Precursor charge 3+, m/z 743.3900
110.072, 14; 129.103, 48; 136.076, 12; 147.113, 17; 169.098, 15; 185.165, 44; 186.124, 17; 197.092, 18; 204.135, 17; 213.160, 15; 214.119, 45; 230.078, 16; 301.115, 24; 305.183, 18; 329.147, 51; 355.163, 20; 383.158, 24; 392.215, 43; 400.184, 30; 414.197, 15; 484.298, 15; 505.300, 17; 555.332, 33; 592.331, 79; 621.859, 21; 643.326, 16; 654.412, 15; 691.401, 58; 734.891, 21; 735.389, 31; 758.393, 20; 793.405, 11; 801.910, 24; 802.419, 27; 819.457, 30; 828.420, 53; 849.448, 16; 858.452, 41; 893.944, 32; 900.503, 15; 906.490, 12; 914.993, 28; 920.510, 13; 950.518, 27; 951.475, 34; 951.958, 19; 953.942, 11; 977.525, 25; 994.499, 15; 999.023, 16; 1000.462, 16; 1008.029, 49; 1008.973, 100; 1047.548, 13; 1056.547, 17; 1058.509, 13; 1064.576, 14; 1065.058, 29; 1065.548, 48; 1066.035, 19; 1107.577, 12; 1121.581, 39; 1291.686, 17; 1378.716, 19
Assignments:
- 110.072: immonium H
- 129.103: y1-H2O
- 147.113: y1
- 186.124: a2
- 197.092: b2-NH3
- 204.135: y2
- 214.119: b2
- 230.078: int. ND
- 301.115: int. NDA
- 305.183: y3
- 329.147: b3
- 383.158: b4-NH3
- 392.215: y4
- 400.184: b4
- 414.197: int. NDAI
- 505.300: y5
- 592.331: y6
- 691.401: y7
- 758.393: y16²⁺
- 801.910: y17²⁺
- 819.457: y8
- 849.448: y18-H2O²⁺
- 858.452: y18²⁺
- 914.993: y19²⁺
- 920.510: y9
- 950.518: y20²⁺
- 977.525: y10
- 994.499: b10
- 999.023: y21-H2O²⁺
- 1008.029: y21²⁺
- 1065.058: y22²⁺
- 1107.577: b11
- 1121.581: y12
- 1291.686: y14
- 1378.716: y15
Sequence: VNDAILSHSGLGSGTQVSLSTGK
Certainty: 99%
Elemental formula: C93H158N28O35 | Precursor mass error: +1.7 ppm | Share of listed intensity explained: 58% | Protein: Beta-ribofuranosylaminobenzene 5'-phosphate synthase (mptG, Q6M0J1) | Species: Methanococcus maripaludis | Neutral mass: 2227.148 Da

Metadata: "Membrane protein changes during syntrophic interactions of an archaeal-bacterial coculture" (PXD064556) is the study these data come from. Species in the dataset: Nitratidesulfovibrio vulgaris str. Hildenborough and Methanococcus maripaludis S2. Recorded for this sample: treatment: monoculture; material: whole cells; medium: CCMA medium, anaerobic, 37 °C; time: stationary phase. The proteins underwent trypsin digestion. Instrument: Orbitrap Exploris 480, HCD.